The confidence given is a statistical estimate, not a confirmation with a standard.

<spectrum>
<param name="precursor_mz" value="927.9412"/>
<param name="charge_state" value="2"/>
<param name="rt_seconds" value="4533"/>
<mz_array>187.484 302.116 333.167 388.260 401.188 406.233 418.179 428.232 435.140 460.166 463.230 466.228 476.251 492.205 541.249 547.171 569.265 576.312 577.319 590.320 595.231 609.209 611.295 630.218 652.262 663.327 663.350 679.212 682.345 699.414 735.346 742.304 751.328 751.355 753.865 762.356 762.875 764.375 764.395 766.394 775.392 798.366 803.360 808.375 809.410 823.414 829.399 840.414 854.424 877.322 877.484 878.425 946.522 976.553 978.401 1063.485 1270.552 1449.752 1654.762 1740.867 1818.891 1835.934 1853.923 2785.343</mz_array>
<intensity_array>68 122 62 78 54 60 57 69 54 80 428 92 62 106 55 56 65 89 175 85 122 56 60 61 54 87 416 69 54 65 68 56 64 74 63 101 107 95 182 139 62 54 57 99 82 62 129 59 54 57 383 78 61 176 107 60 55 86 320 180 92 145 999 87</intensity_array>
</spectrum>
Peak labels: y4 463.230; y5 +I 576.312; y6 +S 663.350; y7 +T 764.395; y8 +L 877.484; y9 +V 976.553; y13++ 682.345; y14++ +C(+57.02) 762.356; y15 +M 1654.762; b9 978.401
Candidate peptides:
  TVMC(+57.02)TGDNVLTSIC(+57.02)VGK: confident
Error: -0.4 ppm
Matched intensity: 30%
Bond coverage: 9 of 16
Taxon: Schizosaccharomyces pombe
Stretches of unproven order: T1-V2, T5-N8, C14-K17

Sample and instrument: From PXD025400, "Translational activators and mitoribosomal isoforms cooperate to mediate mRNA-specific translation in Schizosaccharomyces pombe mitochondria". The origin of the sample is Schizosaccharomyces pombe 927. Recorded for this sample: material: mitochondria; extract: anti-cMyc immunoprecipitate. Digested with trypsin. MS used: timsTOF Pro.